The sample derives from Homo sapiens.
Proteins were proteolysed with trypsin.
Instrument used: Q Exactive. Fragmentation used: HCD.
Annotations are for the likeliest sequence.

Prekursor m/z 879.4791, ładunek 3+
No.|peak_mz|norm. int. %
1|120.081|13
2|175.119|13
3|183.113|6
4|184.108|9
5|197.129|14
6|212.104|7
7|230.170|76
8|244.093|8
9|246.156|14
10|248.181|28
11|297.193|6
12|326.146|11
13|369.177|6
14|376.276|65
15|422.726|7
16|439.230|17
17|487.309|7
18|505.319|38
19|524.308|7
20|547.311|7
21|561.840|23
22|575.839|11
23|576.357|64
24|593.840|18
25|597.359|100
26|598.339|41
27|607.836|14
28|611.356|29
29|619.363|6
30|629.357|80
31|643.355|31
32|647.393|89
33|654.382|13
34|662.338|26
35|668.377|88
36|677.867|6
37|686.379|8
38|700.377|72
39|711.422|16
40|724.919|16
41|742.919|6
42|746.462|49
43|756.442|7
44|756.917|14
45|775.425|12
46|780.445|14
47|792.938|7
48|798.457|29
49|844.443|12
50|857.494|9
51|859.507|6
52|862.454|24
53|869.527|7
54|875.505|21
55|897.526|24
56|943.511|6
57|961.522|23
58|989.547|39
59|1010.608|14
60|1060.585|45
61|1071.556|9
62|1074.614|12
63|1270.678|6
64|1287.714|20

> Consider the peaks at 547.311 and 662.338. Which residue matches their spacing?
The step is 115.027; aspartate (D) has residue mass 115.027 and matches it.

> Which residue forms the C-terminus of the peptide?
K, lysine.

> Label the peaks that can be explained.
376.276	y1 +K(+229.16)
505.319	y2 +E
576.357	y3 +A
647.393	y4 +A
746.462	y5 +V
875.505	y6 +E
989.547	y7 +N
1060.585	y8 +A
1287.714	y10 +NI
547.311	b3 +(+229.16)-M(+15.99)GI
662.338	b4 +D
775.425	b5 +I
862.454	b6 +S
961.522	b7 +V
1074.614	b8 +L
487.309	y2-H2O
857.494	y6-H2O
1270.678	y10-NH3
598.339	b4-CH4SO
711.422	b5-CH4SO
798.457	b6-CH4SO
844.443	b6-H2O
897.526	b7-CH4SO
943.511	b7-H2O
1010.608	b8-CH4SO
230.170	cleaved tag

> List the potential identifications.
(+229.16)-M(+15.99)GIDISVLM(+15.99)GANIANEVAAEK(+229.16) - fairly confident

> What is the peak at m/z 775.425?
The peak at m/z 775.425 is assigned to b5, which represents the first 5 residues (MGIDI), charge 1+.

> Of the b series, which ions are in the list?
b3, b4, b5, b6, b7 and b8.

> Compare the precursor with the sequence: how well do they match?
The error is +7.1 ppm relative to the theoretical m/z of 879.4728.